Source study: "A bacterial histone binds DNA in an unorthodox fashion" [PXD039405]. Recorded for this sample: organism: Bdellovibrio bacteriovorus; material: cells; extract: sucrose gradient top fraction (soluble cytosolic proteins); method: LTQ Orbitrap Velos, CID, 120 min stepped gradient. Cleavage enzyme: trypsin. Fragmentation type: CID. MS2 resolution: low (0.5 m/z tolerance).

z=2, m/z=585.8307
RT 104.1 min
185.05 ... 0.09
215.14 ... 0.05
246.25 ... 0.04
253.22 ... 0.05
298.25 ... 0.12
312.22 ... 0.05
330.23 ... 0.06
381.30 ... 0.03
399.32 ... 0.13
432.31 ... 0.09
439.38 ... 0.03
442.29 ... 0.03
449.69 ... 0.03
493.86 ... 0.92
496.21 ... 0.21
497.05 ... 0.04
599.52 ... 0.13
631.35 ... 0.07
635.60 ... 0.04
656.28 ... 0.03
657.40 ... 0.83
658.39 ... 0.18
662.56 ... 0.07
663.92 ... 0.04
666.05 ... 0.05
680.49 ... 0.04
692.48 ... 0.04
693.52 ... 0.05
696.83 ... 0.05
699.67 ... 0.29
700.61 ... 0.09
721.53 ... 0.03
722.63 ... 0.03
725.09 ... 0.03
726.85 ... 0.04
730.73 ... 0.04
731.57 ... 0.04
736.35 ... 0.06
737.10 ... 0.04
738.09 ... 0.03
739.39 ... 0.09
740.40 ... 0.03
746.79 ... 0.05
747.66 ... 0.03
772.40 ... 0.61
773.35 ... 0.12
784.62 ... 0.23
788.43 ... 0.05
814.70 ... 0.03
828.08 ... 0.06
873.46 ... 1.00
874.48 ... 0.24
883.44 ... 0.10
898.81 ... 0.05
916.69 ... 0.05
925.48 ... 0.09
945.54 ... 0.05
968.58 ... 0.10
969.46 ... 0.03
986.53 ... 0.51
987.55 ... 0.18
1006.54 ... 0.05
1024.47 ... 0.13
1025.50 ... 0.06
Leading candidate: ALLTDPQWVK - 99%
Modifications: none
Elemental formula: C55H87N13O15
Calculated monoisotopic mass: 1169.6445 Da
Precursor mass error: +2.0 ppm
Matched intensity: 72%
Bonds covered: 7 of 9
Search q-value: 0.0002
Protein match: FMN oxidoreductase (Bd2664, Q6MJV4)
Species: Bdellovibrio bacteriovorus
Residues whose order the peaks leave open: A1-L2, P6-Q7
Fragment assignments: 185.05 b(2), 246.25 y(2), 298.25 b(3), 381.30 b(4)-H2O, 399.32 b(4), 432.31 y(3), 493.86 y(8)++, 496.21 b(5)-H2O, 497.05 b(5)-H2O isotope, 657.40 y(5), 658.39 y(5) isotope, 739.39 b(7), 740.40 b(7) isotope, 772.40 y(6), 773.35 y(6) isotope, 873.46 y(7), 874.48 y(7) isotope, 925.48 b(8), 968.58 y(8)-H2O, 986.53 y(8), 987.55 y(8) isotope, 1006.54 b(9)-H2O, 1024.47 b(9), 1025.50 b(9) isotope